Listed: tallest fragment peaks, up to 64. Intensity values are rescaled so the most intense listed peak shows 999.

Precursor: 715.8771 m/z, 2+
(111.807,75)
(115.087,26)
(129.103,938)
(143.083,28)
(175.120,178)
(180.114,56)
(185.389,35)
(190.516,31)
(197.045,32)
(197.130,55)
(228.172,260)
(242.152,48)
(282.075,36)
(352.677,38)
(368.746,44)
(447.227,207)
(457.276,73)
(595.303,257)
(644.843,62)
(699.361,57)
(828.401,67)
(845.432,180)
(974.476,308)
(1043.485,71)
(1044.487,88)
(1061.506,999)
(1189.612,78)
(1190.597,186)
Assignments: 175.120 is y1 | 845.432 is y7 | 974.476 is y8 | 1061.506 is y9 | 1189.612 is y10 | 595.303 is y10^2 | 644.843 is y11^2 | 143.083 is b2 | 242.152 is b3 | 457.276 is b5 | 699.361 is y6-H2O | 828.401 is y7-NH3 | 1043.485 is y9-H2O | 1044.487 is y9-NH3 | 115.087 is a2 | 228.172 is int(VK)
Possible identities:
#1 AAVKSEQPTASWR, 0.99
Molecular formula: C62H99N19O20; Monoisotopic mass: 1429.7314 Da; Precursor mass error: +5.8 ppm; Neutral mass: 1429.740 Da; Order taken from the database: Q7-W12

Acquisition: The analysed material came from Homo sapiens. Protease: trypsin. Fragmentation mode: HCD.